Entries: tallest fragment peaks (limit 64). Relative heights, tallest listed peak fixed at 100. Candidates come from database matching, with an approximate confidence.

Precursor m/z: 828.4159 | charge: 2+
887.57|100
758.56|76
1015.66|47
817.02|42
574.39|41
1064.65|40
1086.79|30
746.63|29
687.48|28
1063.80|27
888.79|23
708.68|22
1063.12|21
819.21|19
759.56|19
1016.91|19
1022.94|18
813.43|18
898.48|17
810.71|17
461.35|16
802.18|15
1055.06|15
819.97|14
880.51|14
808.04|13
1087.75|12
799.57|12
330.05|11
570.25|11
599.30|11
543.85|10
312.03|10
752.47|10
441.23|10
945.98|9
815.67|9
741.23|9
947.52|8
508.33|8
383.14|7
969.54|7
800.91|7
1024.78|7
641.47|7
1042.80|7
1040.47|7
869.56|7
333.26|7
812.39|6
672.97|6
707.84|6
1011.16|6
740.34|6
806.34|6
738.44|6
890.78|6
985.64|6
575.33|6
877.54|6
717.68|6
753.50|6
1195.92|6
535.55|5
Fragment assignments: y3 = 333.26; y4 = 461.35; y5 = 574.39; y6 = 687.48; y7 = 758.56; y8 = 887.57; y9 = 1015.66; y9^2 = 508.33; y10 = 1086.79; y10^2 = 543.85; y12^2 = 672.97; y13^2 = 708.68; b4 = 441.23; b5 = 570.25; b8 = 898.48; b9 = 969.54; y8-H2O = 869.56; b7-NH3 = 752.47; b8-H2O = 880.51; b10-H2O = 1064.65; y5 13C = 575.33; b7-NH3 13C = 753.50; y7 13C = 759.56; y10 13C = 1087.75
Ranked matches:
#1 [-17.0265]-QEAEEAKEALLQASR (0.99)
Mods: ammonia loss on the N-terminus
Chemical formula: C69H114N20O27
Theoretical neutral mass: 1654.8162 Da
Explained intensity: 53%
Precursor neutral mass: 1654.817 Da
Residues whose order the peaks leave open: Q1-E2, A13-R15

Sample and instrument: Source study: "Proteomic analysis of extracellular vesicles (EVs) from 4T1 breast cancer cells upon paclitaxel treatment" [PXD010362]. The sample was sourced from Mus musculus. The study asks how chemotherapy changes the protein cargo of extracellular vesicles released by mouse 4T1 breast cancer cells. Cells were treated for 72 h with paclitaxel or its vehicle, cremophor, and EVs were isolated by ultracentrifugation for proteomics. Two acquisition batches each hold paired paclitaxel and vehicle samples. The sample: strain: 4T1; material: extracellular vesicles; treatment: vehicle (cremophor); time: 72 h; medium: EV-depleted medium with 5% FBS. The experiment used LTQ Orbitrap Elite as its mass spectrometer. Fragments were measured at unit resolution, so match them within 0.5 m/z.